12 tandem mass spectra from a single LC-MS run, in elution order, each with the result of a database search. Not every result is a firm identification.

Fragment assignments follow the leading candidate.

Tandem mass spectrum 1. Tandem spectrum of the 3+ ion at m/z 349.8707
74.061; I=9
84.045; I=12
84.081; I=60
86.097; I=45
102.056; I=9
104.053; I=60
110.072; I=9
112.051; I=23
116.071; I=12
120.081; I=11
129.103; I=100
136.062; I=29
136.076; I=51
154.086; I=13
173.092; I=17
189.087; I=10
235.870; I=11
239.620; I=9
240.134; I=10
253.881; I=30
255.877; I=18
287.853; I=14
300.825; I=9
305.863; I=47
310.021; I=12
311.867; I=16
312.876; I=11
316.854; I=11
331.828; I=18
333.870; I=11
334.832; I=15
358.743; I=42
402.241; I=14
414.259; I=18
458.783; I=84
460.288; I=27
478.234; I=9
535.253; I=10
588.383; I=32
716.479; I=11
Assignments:
460.29  y4
588.38  y5
716.48  y6
358.74  y6++
458.78  y8++
414.26  y7-H2O++
74.06  immonium T
84.05  immonium E-H2O
84.08  immonium K-NH3
86.10  immonium L/I
102.06  immonium E
104.05  immonium M
Likeliest peptide: MAEKKTRAL (0.90)
Formula: C44H82N14O13S | Intensity explained: 43% | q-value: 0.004

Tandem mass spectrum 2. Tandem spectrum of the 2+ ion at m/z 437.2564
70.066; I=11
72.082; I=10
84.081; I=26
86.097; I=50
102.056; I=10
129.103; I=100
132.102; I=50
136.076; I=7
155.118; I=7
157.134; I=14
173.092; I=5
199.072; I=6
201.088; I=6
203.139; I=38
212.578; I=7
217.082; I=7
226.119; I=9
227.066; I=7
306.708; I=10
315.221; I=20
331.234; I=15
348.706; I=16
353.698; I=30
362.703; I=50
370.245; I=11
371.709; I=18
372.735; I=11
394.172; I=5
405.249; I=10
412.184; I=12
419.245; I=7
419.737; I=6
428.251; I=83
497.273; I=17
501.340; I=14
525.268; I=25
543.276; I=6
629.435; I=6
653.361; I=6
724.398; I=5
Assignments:
132.10  y1
203.14  y2
331.23  y3
501.34  y5
629.44  y6
315.22  y6++
372.74  y7++
543.28  b5
371.71  b7++
306.71  y6-NH3++
227.07  b2-H2O
412.18  b4-H2O
525.27  b5-H2O
653.36  b6-H2O
724.40  b7-H2O
362.70  b7-H2O++
102.06  a1
217.08  a2
428.25  parent-H2O++
370.25  GIKA internal
84.08  immonium K-NH3
86.10  immonium L/I
Likeliest peptide: EDKGIKAL (0.95)
Formula: C38H68N10O13 | Intensity explained: 64% | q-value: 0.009

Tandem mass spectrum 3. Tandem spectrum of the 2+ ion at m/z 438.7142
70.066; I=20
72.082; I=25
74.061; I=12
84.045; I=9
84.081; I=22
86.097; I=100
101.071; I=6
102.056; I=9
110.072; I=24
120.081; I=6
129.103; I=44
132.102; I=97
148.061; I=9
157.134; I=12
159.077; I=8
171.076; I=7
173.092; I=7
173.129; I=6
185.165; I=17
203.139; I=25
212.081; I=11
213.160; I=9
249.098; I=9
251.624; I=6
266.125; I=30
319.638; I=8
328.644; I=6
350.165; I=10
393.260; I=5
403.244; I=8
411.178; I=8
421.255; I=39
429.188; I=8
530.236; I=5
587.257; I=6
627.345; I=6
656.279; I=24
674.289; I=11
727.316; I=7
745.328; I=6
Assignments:
132.10  y1
203.14  y2
266.13  b2
429.19  b3
530.24  b4
587.26  b5
674.29  b6
745.33  b7
249.10  b2-NH3
411.18  b3-H2O
656.28  b6-H2O
328.64  b6-H2O++
727.32  b7-H2O
159.08  TG internal
74.06  immonium T
84.05  immonium Q-NH3
86.10  immonium L/I
101.07  immonium Q
110.07  immonium H
Likeliest peptide: HQYTGSAL (0.95)
Formula: C38H57N11O13 | Intensity explained: 58% | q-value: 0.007

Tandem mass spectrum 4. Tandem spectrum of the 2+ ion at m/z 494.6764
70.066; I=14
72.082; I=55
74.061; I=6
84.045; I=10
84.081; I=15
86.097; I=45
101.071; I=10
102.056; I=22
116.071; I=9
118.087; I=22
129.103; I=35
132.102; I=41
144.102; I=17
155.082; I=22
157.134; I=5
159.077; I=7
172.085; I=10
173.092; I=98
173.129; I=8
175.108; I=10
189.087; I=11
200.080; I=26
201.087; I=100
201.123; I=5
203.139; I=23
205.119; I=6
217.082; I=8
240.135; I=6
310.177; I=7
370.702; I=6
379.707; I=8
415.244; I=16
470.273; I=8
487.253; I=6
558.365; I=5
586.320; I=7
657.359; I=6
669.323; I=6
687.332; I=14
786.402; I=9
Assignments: none made
Likeliest peptide: no confident match

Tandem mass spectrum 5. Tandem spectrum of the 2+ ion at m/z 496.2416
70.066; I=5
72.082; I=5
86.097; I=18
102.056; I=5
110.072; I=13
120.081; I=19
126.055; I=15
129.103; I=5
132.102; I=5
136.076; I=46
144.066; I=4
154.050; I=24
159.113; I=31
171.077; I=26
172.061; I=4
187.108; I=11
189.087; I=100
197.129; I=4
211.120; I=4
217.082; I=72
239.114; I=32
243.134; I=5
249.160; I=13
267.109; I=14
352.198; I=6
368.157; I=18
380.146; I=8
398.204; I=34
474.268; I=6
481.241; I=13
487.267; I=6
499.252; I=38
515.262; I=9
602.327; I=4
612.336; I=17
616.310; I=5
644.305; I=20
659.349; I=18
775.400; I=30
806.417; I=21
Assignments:
132.10  y1
398.20  y3
499.25  y4
612.34  y5
775.40  y6
217.08  b2
380.15  b3
243.13  y2-H2O
481.24  y4-H2O
189.09  a2
211.12  TH-CO internal
239.11  TH internal
267.11  HE internal
352.20  ITH internal
368.16  THE internal
515.26  YITH internal
86.10  immonium L/I
102.06  immonium E
110.07  immonium H
136.08  immonium Y
Likeliest peptide: SEYITHEI (0.55) or SEYLTHEL (0.40)
Leucine and isoleucine cannot be told apart here.

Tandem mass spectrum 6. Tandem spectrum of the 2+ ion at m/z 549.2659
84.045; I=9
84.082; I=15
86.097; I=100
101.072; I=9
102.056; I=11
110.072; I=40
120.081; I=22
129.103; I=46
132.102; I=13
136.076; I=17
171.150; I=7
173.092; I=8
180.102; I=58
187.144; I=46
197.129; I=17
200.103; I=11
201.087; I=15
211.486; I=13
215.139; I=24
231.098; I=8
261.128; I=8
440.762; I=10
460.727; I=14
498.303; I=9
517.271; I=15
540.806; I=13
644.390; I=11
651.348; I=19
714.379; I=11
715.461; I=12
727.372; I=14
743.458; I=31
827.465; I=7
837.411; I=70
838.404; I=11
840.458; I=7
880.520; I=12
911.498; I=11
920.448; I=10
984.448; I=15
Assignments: none made
Likeliest peptide: no confident match

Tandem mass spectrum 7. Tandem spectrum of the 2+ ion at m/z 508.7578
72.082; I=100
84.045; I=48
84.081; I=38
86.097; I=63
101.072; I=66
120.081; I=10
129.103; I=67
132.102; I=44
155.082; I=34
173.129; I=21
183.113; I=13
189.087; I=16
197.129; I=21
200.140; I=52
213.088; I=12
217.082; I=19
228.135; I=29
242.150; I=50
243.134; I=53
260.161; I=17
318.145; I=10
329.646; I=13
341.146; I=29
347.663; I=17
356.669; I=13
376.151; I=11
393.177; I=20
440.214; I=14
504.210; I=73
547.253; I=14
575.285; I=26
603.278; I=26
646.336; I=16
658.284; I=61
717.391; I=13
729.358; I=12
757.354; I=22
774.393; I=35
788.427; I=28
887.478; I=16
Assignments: none made
Likeliest peptide: none found

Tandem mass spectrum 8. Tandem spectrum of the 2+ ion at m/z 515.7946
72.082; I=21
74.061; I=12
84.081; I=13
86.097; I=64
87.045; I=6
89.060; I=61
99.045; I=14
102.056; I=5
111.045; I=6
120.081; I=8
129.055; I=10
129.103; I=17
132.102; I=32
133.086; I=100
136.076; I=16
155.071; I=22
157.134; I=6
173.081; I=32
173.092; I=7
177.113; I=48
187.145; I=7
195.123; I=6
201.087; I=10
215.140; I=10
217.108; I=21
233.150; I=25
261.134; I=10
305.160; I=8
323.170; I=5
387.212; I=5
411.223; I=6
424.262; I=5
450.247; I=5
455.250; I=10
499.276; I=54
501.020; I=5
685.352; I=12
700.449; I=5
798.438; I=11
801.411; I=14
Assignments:
132.10  y1
233.15  y2
685.35  b6
798.44  b7
450.25  b8++
215.14  y2-H2O
74.06  immonium T
84.08  immonium K-NH3
86.10  immonium L/I
102.06  immonium E
Likeliest peptide: KLAENEITL (0.75)

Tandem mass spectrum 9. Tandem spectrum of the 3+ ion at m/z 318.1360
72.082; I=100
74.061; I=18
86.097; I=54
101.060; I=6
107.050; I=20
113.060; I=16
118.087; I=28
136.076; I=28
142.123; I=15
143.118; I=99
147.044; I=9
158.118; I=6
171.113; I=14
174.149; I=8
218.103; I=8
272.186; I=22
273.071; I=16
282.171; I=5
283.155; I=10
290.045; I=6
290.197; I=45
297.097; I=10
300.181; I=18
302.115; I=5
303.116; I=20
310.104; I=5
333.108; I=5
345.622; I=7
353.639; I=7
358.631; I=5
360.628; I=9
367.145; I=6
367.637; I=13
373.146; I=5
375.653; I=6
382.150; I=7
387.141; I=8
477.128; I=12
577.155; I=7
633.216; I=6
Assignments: none made
Likeliest peptide: none found

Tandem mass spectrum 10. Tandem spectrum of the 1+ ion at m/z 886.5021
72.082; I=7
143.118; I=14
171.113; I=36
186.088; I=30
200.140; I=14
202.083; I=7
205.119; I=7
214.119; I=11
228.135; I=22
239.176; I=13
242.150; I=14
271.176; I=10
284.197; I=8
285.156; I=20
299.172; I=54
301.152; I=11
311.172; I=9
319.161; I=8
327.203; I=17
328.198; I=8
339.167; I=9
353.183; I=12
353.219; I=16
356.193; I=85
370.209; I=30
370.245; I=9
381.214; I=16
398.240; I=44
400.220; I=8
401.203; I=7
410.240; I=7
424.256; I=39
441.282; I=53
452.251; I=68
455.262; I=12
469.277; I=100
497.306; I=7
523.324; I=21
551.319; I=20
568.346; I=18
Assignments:
205.12  y2
319.16  y3
171.11  b2
242.15  b3
356.19  b4
469.28  b5
568.35  b6
301.15  y3-H2O
400.22  y4-H2O
401.20  y4-NH3
339.17  b4-NH3
452.25  b5-NH3
551.32  b6-NH3
143.12  a2
328.20  a4
441.28  a5
186.09  AN internal
200.14  NI-CO internal
202.08  NS internal
214.12  VN internal
228.14  NI internal
285.16  VAN internal
299.17  ANI internal
327.20  NIV internal
398.24  VANI internal
72.08  immonium V
Likeliest peptide: AVANIVNSV (0.95)
Formula: C38H67N11O13 | Intensity explained: 77% | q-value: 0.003

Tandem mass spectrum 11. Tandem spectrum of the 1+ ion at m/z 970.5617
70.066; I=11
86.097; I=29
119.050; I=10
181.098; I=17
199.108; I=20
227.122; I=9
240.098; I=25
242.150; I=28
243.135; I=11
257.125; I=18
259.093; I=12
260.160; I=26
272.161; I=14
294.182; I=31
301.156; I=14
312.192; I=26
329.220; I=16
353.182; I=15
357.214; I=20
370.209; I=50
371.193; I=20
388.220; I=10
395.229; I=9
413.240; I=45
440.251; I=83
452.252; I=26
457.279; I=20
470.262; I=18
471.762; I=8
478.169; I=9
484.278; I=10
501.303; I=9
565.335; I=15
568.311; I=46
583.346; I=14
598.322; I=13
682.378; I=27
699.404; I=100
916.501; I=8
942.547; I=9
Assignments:
260.16  y2
388.22  y3
501.30  y4
699.40  y6
272.16  b3
470.26  b5
583.35  b6
242.15  y2-H2O
370.21  y3-H2O
484.28  y4-NH3
682.38  y6-NH3
452.25  b5-H2O
565.34  b6-H2O
294.18  IPT-H2O internal
312.19  IPT internal
440.25  PTLQ internal
568.31  PTLQQ internal
70.07  immonium P
86.10  immonium L/I
Likeliest peptide: SAIPTLQQL (0.95)
Formula: C43H75N11O14 | Intensity explained: 63% | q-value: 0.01

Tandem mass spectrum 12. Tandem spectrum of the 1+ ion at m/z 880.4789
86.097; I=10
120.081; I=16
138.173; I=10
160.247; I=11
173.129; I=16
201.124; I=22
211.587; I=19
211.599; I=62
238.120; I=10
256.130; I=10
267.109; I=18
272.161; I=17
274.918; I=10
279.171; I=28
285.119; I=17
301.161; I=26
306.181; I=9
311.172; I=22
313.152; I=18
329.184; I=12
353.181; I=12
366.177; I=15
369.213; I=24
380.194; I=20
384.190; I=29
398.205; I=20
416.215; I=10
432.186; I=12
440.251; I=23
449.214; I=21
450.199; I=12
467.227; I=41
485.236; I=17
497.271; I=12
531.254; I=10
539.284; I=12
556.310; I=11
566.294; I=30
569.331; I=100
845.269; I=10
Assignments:
279.17  y2
201.12  b2
272.16  b3
329.18  b4
416.22  b5
311.17  b4-H2O
398.21  b5-H2O
485.24  b6-H2O
173.13  a2
86.10  immonium L/I
120.08  immonium F
Likeliest peptide: SLAGSSVFL (0.85) or SLAGSVYLA (0.05)
Different peptides fit this precursor.
Formula: C40H65N9O13 | Intensity explained: 23% | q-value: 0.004

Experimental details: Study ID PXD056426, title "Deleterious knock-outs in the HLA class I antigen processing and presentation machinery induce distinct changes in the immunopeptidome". Species: Homo sapiens. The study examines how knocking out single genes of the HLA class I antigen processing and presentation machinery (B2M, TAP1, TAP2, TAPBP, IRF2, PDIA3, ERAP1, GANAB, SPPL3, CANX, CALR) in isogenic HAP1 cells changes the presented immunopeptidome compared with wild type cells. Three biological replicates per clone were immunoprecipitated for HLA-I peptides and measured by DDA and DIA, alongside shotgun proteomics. Experimental condition: strain: HAP1; material: cultured cells; extract: HLA class I immunopeptides (W6/32 immunoprecipitation). No protease was added before measurement. Instrument: Q Exactive HF; fragmentation: HCD.